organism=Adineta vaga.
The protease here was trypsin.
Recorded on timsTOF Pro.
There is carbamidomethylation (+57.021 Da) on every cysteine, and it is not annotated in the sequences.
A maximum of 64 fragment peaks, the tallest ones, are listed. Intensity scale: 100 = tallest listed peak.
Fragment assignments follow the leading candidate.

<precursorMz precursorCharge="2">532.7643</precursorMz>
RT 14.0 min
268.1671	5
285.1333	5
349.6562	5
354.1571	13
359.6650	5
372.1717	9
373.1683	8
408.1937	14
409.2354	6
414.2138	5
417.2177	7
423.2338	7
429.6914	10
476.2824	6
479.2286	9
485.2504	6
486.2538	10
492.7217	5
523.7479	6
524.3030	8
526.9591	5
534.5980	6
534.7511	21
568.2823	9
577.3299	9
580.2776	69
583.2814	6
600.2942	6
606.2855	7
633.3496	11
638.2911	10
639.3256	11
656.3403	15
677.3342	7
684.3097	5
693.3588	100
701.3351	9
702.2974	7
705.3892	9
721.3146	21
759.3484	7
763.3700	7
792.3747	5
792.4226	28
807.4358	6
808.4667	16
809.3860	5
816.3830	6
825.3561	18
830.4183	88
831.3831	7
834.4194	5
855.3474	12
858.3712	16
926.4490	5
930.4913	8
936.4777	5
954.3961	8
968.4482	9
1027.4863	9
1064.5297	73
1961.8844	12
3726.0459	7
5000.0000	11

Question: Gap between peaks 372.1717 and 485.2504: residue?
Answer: A residue mass of 113.0841, that of leucine or isoleucine (L/I), matches the observed gap of 113.0787.

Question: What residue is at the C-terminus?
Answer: The residue is lysine (K).

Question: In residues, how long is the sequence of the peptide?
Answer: A total of 9 residues.

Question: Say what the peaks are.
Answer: 354.16 = b3-H2O | 372.17 = b3 | 408.19 = y3 | 423.23 = int(HITA) | 479.23 = y4 | 485.25 = b4 | 568.28 = b5-H2O | 580.28 = y5 | 639.33 = b6-H2O | 693.36 = y6 | 830.42 = y7

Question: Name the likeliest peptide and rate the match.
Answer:
#1 SFHITACTK (very strong, 99%)
Probable co-eluting peptide: CLSQTSTLR, charge 2, m/z 533.27; its peaks: 476.28 = y4 | 577.33 = y5 | 705.39 = y6 | 792.42 = y7